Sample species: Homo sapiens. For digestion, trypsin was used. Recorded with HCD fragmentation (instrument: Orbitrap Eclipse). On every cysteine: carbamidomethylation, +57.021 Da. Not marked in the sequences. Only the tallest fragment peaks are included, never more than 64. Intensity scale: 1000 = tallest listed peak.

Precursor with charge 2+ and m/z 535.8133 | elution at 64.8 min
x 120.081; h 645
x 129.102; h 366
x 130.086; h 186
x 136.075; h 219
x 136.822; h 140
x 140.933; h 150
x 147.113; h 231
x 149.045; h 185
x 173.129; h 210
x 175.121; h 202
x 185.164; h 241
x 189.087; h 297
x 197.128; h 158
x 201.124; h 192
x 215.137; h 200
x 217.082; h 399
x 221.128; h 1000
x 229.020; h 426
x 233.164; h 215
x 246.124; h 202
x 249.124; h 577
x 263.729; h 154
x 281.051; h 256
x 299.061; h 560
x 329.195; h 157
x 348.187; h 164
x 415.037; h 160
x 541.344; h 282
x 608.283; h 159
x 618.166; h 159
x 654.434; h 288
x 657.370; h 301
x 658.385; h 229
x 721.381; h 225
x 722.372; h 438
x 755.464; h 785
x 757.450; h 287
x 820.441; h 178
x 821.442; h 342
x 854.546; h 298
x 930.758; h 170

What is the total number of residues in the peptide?
10 residues in total.

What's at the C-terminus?
Arginine, symbol R.

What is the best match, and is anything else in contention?
1. SEVTLLVGPR [99%]

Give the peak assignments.
- 175.121: y(1)
- 189.087: a(2)
- 217.082: b(2)
- 329.195: y(3)
- 541.344: y(5)
- 654.434: y(6)
- 755.464: y(7)
- 854.546: y(8)

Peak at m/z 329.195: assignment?
Peak at m/z 329.195, assigned y(3): the last 3 residues (GPR), charge 1+.

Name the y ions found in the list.
y1, y3, y5, y6, y7 and y8.

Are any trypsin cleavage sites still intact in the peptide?
No missed sites.